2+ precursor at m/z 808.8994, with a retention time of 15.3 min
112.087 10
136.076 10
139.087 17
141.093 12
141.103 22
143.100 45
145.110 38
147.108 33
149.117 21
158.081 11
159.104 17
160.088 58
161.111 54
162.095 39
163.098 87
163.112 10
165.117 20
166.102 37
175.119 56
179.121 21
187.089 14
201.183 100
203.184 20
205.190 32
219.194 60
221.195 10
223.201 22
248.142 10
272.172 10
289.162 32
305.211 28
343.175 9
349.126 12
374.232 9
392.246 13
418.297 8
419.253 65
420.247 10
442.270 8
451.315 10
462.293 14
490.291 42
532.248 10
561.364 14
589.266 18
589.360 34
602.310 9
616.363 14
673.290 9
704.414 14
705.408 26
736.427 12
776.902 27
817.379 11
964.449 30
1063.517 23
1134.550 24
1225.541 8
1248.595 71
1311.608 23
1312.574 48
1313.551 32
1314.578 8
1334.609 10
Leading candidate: (+304.21)-NAVFTTM(+15.99)NENR
Certainty: firm
Calculated monoisotopic mass: 1615.7931 Da
Precursor error: -5.5 ppm
Share of listed intensity explained: 28%
From protein: Isocitrate dehydrogenase [NAD] subunit, mitochondrial (A0A3Q1FD69)
Protein's organism: Acanthochromis polyacanthus
Observed mass: 1615.784 Da
Order not shown by the fragments: T5-M7, N8-E9
Marked peaks:
mz,ion
175.119,y1
289.162,y2
532.248,y4
419.253,b1
490.291,b2
589.360,b3
736.427,b4
817.379,y7-CH4SO
964.449,y8-CH4SO
1063.517,y9-CH4SO
1134.550,y10-CH4SO
1311.608,b9-NH3
462.293,a2
561.364,a3
776.902,precursor-CH4SO²⁺
112.087,immonium R-NH3
305.211,intact tag

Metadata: Species: Acanthochromis polyacanthus. The sample: material: whole brain; time: juvenile, 5 weeks old; extract: protein, tryptic peptides, SCX fractionated; mixed channels: control and elevated CO2 (short-term, long-term, inter-generational) for sensitive and tolerant parental phenotypes. Protease: trypsin. The mass spectrometer was Q Exactive HF.